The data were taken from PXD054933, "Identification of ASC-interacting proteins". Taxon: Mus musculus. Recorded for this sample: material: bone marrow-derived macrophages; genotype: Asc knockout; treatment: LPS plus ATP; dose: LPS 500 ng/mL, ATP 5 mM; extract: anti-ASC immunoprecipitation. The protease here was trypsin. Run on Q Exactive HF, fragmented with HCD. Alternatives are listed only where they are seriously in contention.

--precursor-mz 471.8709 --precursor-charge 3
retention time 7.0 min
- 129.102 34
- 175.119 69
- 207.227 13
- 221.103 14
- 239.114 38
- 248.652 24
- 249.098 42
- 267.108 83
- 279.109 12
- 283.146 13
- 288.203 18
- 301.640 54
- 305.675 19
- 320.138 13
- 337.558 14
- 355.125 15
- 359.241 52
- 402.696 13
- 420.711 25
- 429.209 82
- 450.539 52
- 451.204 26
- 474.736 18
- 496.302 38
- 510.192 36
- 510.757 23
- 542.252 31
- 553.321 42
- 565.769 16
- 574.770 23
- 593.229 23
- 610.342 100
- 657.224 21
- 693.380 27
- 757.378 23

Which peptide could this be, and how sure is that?
HEAGDM(ox)M(ox)GGHAIR, secure

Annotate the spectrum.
{"y1": 175.119, "a2": 239.114, "y4^2": 248.652, "b2-H2O": 249.098, "b2": 267.108, "y2": 288.203, "y6^2": 305.675, "b3-H2O": 320.138, "y3": 359.241, "precursor-CH4SO^3": 450.539, "y4": 496.302, "b5": 510.192, "y5": 553.321, "b6-CH4SO": 593.229, "y6": 610.342, "b6": 657.224, "y7-CH4SO": 693.380, "y7": 757.378}

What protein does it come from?
Cathepsin B (Ctsb, P10605), residues 269 to 281.